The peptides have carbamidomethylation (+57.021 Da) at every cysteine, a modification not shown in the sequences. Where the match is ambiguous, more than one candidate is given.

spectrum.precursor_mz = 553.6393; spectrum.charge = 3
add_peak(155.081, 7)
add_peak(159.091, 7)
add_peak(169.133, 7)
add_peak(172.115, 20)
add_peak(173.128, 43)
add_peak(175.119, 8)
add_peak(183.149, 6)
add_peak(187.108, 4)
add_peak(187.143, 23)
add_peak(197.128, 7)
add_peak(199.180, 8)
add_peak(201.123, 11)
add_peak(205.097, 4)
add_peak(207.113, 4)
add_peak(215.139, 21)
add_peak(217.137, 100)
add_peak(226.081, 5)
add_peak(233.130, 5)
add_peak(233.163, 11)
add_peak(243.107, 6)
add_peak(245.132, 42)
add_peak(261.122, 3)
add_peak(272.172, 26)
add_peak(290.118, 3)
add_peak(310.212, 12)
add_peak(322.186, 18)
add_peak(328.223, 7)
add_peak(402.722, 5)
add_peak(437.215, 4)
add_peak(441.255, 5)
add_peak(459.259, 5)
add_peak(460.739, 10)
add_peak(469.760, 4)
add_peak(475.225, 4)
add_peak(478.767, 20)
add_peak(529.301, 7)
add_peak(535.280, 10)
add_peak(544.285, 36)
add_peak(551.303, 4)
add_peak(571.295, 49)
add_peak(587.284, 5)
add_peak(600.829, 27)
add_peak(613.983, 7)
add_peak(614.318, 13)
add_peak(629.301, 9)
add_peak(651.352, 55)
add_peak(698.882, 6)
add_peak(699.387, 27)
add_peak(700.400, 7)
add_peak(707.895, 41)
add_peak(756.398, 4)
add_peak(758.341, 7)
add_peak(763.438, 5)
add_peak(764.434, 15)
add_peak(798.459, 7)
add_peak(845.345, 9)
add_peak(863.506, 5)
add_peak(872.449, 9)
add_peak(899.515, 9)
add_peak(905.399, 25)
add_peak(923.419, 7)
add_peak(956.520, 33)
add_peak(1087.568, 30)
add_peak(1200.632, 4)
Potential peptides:
1) MLITIMGTVKPNANR	0.99
Modified residues: none
Monoisotopic mass: 1657.9008 Da
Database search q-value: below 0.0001
Order not shown by the fragments: P11-N14
Fragment annotation:
internal-TV-CO 173.128
y1 175.119
internal-IT-CO 187.143
internal-IT-H2O 197.128
internal-TV 201.123
internal-IT 215.139
a2 217.137
b2 245.132
internal-MGT 290.118
internal-LIT-H2O 310.212
internal-LIT 328.223
b4-H2O 441.255
b4 459.259
y9-H2O 2+ 469.760
y9 2+ 478.767
y10-H2O 2+ 535.280
y10 2+ 544.285
y5 571.295
y11 2+ 600.829
y12 2+ 651.352
y13-H2O 2+ 698.882
y6 699.387
y13 2+ 707.895
y14 2+ 764.434
y7 798.459
y8 899.515
y9 956.520
y10 1087.568

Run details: The material is from Cricetulus griseus. Digest: trypsin. Measured on Orbitrap Eclipse (HCD).